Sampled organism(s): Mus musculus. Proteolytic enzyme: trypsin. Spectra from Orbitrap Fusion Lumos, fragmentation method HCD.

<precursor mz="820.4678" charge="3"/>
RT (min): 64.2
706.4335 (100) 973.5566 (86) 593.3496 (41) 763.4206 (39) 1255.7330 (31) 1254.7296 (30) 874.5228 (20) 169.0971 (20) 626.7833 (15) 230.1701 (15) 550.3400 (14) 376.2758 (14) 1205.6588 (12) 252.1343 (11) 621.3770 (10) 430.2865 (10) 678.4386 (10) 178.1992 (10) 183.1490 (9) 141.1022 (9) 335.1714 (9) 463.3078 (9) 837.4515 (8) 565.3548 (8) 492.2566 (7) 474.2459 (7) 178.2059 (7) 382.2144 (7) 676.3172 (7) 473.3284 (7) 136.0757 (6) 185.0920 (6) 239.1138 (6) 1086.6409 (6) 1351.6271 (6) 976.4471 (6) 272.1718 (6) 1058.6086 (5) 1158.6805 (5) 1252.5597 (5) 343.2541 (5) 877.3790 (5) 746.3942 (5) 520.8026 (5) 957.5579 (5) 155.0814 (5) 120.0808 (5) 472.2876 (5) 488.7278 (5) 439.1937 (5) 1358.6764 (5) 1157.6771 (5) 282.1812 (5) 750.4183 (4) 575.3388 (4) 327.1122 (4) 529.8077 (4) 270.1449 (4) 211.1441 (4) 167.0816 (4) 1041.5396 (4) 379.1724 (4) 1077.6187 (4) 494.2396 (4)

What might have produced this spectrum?
[TMT6plex]-LSYLPATTEPALPIPGHSLPR [99%]

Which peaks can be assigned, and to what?
706.43: b4; 973.56: y9; 593.35: b3; 763.42: y7; 1255.73: y12 isotope; 1254.73: y12; 874.52: b6; 169.10: int. PA; 230.17: intact tag; 1205.66: b9; 252.13: int. PAT-H2O; 430.29: b2; 678.44: a4; 183.15: int. LP-CO; 141.10: int. PA-CO; 565.35: a3; 492.26: int. PGHSL; 382.21: y7 2+; 136.08: immonium Y; 1086.64: y10; 272.17: y2; 1058.61: b8-H2O; 1158.68: y11 isotope; 343.25: b1; 746.39: y7-NH3; 957.56: b7-H2O; 155.08: int. PG; 472.29: y4; 1157.68: y11; 282.18: int. LPA; 575.34: b3-H2O; 270.14: int. PAT; 211.14: int. LP; 379.17: int. PGHS

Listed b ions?
b1, b2, b3, b4, b6 and b9.

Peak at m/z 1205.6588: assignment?
m/z 1205.6588 is labelled b9, which refers to the first 9 residues (LSYLPATTE), charge 1+.